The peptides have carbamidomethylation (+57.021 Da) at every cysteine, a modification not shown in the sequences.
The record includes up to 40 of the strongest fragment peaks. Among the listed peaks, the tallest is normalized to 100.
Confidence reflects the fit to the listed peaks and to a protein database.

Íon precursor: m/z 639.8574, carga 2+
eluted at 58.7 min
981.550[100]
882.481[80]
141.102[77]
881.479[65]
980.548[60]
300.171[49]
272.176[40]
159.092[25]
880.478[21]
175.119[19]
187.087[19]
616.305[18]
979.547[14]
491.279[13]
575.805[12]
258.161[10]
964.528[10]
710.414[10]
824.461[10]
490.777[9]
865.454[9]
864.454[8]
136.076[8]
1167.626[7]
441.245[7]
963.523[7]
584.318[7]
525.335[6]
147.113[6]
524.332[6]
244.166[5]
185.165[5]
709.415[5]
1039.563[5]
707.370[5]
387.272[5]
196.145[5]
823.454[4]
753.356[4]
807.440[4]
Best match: LWVGNGQHIVR (0.99)
Mods: none; Elemental formula: C58H91N19O14; Monoisotopic mass: 1277.6993 Da; Precursor error: +0.7 ppm; Explained intensity: 24%; Order not fixed by the main ion series: L1-W2, G6-Q7, I9-V10
Identified fragments:
m/z 300.17: b2
m/z 272.18: a2
m/z 159.09: imm. W
m/z 880.48: y8
m/z 175.12: y1
m/z 979.55: y9
m/z 524.33: y4
m/z 709.42: y6
m/z 387.27: y3
m/z 823.45: y7

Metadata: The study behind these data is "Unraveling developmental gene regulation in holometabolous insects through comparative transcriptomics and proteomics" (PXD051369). organism=Bombyx mori. Sample conditions: material: whole animal; time: egg, freshly laid (white); stage: egg. Protease used: trypsin. MS instrument: Orbitrap Exploris 480 | fragmentation: HCD.